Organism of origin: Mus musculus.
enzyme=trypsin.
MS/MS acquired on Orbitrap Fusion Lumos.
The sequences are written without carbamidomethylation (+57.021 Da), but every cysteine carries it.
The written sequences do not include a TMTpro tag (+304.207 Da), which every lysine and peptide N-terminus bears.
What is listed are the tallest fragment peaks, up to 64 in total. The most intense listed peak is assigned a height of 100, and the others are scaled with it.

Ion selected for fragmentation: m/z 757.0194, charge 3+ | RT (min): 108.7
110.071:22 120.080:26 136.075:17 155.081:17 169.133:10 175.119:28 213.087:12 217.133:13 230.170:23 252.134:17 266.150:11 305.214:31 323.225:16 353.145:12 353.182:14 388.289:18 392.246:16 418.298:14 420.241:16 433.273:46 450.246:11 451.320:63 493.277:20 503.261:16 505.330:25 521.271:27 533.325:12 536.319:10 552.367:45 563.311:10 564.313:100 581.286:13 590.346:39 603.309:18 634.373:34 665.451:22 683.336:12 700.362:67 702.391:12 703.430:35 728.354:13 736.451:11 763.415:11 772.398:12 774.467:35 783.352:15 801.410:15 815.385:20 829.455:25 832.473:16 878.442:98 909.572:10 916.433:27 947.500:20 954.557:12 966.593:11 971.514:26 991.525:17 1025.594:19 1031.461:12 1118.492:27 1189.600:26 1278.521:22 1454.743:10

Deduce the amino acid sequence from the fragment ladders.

Given a precursor m/z of 757.0194 and a charge of 3+, the neutral mass equals 2268.036 Da.

The y-ion series, read from the C-terminus, with a start of 19.018 (water plus a proton):
y1 175.119: +156.101 = R
y3 450.246: +275.127 = possibly F + Q
y4 581.286: +131.040 = M
y5 728.354: +147.068 = F
y6 815.385: +87.031 = S
y7 916.433: +101.048 = T
y8 1031.461: +115.028 = D
y9 1118.492: +87.031 = S
y10 1278.521: +160.029 = C(+57.02)
Gap from the last y ion to MH+: 990.52 = a stretch that the mass alone does not identify

From the N-terminus, the b series, with one proton (1.007) as its origin:
b1 392.246: +391.239 = S with the terminal +304.21
b2 505.330: +113.084 = L/I
b3 634.373: +129.043 = E
b4 763.415: +129.042 = E
b5 878.442: +115.027 = D
b6 991.525: +113.083 = L/I

Partial sequence: SLEEDLCSDTSFM(275.127 Da)R. Read L as L or I.

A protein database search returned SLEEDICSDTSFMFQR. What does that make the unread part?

275.127 Da is FQ, whose residues add up to 275.127.
Whole peptide: calculated 2268.036 Da, measured 2268.036.

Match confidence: 99%
Assigned peaks:
| m/z | ion |
|---|---|
| 175.119 | y1 |
| 450.246 | y3 |
| 581.286 | y4 |
| 728.354 | y5 |
| 815.385 | y6 |
| 916.433 | y7 |
| 1031.461 | y8 |
| 1118.492 | y9 |
| 1278.521 | y10 |
| 392.246 | b1 |
| 505.330 | b2 |
| 634.373 | b3 |
| 763.415 | b4 |
| 878.442 | b5 |
| 991.525 | b6 |
| 120.080 | immonium F |
| 305.214 | intact tag |
Apparently also in the isolation window: DLGLEDNQLGPFLTK (3+), giving y1 451.320, b2 533.325, y2 552.367, b3 590.346, y3 665.451, b4 703.430, b5 832.473, y5 909.572, b6 947.500, y6 966.593, b8 1189.600